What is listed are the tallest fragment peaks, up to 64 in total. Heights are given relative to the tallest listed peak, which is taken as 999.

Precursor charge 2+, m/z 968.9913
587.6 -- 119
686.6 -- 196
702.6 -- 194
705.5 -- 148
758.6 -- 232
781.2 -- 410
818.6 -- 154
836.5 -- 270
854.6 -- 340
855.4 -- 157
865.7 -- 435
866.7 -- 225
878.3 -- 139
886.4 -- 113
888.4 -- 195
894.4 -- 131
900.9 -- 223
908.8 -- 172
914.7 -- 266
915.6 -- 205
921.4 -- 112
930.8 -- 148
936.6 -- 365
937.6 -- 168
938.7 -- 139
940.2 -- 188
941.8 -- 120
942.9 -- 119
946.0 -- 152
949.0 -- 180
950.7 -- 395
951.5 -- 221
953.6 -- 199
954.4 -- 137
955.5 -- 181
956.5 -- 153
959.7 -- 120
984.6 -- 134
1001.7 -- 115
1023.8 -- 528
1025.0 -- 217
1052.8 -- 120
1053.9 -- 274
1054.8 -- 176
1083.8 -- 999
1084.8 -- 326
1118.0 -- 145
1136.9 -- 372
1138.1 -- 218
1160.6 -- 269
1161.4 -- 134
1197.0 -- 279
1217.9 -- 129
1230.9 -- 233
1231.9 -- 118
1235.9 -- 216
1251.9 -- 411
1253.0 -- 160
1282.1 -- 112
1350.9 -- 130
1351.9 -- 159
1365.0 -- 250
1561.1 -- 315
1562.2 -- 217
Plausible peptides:
1. NFDPVLDLSAYDGLELR, probability 0.99
Mods: none; Formula: C87H133N21O29; Theoretical neutral mass: 1935.9578 Da; Matched intensity: 37%; Bonds covered: 9 of 16; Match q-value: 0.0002; Stretches of unproven order: N1-D3, P4-V5, G13-R17
Matched peaks: [(587.6, "y5"), (686.6, "b6"), (702.6, "y6"), (781.2, "y14^2+"), (865.7, "y7"), (866.7, "y7 isotope"), (914.7, "b8"), (936.6, "y8"), (937.6, "y8 isotope"), (1001.7, "b9"), (1023.8, "y9"), (1025.0, "y9 isotope"), (1136.9, "y10"), (1235.9, "b11"), (1251.9, "y11"), (1253.0, "y11 isotope"), (1350.9, "b12"), (1365.0, "y12"), (1561.1, "y14"), (1562.2, "y14 isotope")]

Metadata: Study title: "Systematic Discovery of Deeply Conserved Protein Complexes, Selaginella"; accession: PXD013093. Taxonomy: Selaginella moellendorffii. Co-fractionation mass spectrometry of a native protein extract from the spike moss Selaginella moellendorffii to discover conserved protein complexes. One extract from green tissue was separated by size exclusion chromatography and by a triple-column ion exchange series, and each fraction was analysed by LC-MS/MS. Experimental condition: run type: fraction series; material: green tissue; extract: native protein extract, size exclusion chromatography; fraction: SEC fraction 06. Peptides were generated by digestion with trypsin. Spectra from Orbitrap Fusion Lumos. Fragment tolerance: 0.5 m/z.